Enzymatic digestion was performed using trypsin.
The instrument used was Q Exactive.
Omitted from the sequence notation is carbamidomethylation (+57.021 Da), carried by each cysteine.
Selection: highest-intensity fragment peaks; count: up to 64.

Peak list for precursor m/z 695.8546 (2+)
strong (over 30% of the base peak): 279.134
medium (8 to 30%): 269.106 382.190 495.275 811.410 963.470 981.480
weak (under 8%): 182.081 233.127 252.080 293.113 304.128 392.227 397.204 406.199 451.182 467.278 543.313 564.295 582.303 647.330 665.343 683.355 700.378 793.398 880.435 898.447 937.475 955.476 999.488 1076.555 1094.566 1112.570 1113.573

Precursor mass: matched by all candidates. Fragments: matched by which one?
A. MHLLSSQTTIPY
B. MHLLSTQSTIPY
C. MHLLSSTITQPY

Option B.

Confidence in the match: 99%
Fragment matches: y1 = 182.081; b2 = 269.106; y2 = 279.134; b3 = 382.190; b7-H2O 2+ = 397.204; a4 = 467.278; b4 = 495.275; b5-H2O = 564.295; b5 = 582.303; b6-H2O = 665.343; b6 = 683.355; b7-H2O = 793.398; b7 = 811.410; b8-H2O = 880.435; b8 = 898.447; b9-H2O = 981.480; b9 = 999.488; b10-H2O = 1094.566; b10 = 1112.570; b10 isotope = 1113.573